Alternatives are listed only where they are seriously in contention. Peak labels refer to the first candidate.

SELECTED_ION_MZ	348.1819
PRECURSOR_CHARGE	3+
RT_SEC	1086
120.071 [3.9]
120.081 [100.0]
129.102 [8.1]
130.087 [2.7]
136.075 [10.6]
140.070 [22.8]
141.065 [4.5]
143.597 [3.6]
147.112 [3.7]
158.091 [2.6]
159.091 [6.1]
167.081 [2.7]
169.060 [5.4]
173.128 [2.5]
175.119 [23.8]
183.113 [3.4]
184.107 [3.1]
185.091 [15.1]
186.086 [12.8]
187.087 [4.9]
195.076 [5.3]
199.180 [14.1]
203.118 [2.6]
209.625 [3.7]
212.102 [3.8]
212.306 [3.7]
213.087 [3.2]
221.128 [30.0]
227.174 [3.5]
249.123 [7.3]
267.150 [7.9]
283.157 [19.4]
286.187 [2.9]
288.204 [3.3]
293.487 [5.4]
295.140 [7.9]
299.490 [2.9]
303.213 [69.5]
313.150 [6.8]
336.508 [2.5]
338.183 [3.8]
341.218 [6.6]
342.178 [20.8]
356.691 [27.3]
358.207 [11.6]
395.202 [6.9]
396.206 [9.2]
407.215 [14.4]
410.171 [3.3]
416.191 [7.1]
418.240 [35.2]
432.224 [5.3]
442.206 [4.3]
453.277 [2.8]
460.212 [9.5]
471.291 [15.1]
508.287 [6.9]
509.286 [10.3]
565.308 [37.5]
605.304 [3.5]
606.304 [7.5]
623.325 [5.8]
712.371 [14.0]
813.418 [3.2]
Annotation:
immonium F	120.081
y2-NH3^2	143.597
y1-NH3	158.091
y1	175.119
y3^2	209.625
b2-H2O	212.102
b2-NH3	213.087
internal TF-CO	221.128
internal TF	249.123
y4^2	283.157
y2-NH3	286.187
y2	303.213
b3-H2O	313.150
prec-H2O^3	342.178
y5^2	356.691
y6^2	407.215
internal FFD	410.171
y3	418.240
y4	565.308
y5	712.371
y6	813.418
Possible sequences:
1) QTTFFDKR (confident)
Mods: none | Chemical formula: C47H71N13O14 | Theoretical neutral mass: 1041.5243 Da | Mass error: -0.5 ppm | Species: Arabidopsis thaliana | Observed mass: 1041.524 Da

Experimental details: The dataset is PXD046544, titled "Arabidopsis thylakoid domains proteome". Sample species: Arabidopsis thaliana. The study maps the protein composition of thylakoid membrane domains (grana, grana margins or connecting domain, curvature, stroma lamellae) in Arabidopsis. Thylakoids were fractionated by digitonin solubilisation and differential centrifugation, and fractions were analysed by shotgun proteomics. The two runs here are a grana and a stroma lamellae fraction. Recorded for this sample: strain: Col-0; genotype: wild type; material: thylakoid stroma lamellae fraction. Enzyme: trypsin. Mass spectrometer: Q Exactive. Fragmentation method: HCD.